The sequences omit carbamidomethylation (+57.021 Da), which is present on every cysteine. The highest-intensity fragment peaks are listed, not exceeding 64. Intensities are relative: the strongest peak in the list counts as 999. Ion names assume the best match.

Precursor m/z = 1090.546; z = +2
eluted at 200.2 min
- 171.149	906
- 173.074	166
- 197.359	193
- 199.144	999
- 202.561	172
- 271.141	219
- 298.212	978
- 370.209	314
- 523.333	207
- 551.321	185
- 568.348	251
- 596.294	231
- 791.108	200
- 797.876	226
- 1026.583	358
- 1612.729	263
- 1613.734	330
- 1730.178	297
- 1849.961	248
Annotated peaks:
596.294	y_5
1612.729	y_14
199.144	b_2
298.212	b_3
568.348	b_6
797.876	y_14-H2O 2+
551.321	b_6-NH3
171.149	a_2
271.141	int VGN
370.209	int VVGN
1613.734	y_14 iso1
Candidate peptides:
1. VVVVGNPANTNCLVM[Oxidation]SQYAK [60%]
Measured neutral mass: 2179.077 Da

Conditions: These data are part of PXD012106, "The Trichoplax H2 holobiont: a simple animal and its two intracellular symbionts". The sample originates from Trichoplax sp. H2. Sample details: material: whole animals. Proteolysis was carried out with trypsin. Acquired on Q Exactive with HCD.